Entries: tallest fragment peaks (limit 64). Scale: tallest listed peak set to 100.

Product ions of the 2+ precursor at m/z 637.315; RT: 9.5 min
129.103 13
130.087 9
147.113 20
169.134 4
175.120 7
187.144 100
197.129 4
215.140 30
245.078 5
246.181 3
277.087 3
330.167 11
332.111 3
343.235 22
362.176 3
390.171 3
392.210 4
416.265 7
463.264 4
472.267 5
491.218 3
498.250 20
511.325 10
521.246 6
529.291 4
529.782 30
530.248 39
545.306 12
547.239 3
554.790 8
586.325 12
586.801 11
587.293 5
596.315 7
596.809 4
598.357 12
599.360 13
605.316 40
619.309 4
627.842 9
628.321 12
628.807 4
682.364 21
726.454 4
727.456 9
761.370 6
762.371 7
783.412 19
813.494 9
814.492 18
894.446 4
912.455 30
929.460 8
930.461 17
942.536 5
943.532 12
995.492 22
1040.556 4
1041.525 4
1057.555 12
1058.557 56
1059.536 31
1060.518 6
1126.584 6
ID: TLM(ox)ETHEQIR 99%
Monoisotopic mass: 1272.6132 Da; Bonds covered: 7 of 9; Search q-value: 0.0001; Protein: Elongation factor 2 (fusA, Q6LXI2); Location: 13-22; Neutral mass: 1272.615 Da
Peak identities: 175.120 y1 | 416.265 y3 | 545.306 y4 | 682.364 y5 | 783.412 y6 | 392.210 y6 2+ | 912.455 y7 | 530.248 y8 2+ | 215.140 b2 | 362.176 b3 | 491.218 b4 | 894.446 y7-H2O | 995.492 y8-CH4SO | 498.250 y8-CH4SO 2+ | 521.246 y8-H2O 2+ | 197.129 b2-H2O | 187.144 a2 | 605.316 precursor-CH4SO 2+ | 628.807 precursor-NH3 2+ | 390.171 internal-LM(ox)E
Probable co-eluting peptide: TLDESKSPAPVK/2 at m/z 636.35, with 147.113 y1 | 246.181 y2 | 330.167 b3 | 343.235 y3 | 511.325 y5 | 598.357 y6 | 726.454 y7 | 761.370 b7 | 929.460 b9 | 1057.555 y10

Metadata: The study's record names Nitratidesulfovibrio vulgaris str. Hildenborough and Methanococcus maripaludis S2. Recorded for this sample: treatment: monoculture; material: whole cells; medium: CCMA medium, anaerobic, 37 °C; time: stationary phase. The proteins had been digested by trypsin. The instrument was Orbitrap Exploris 480, and the fragmentation method was HCD.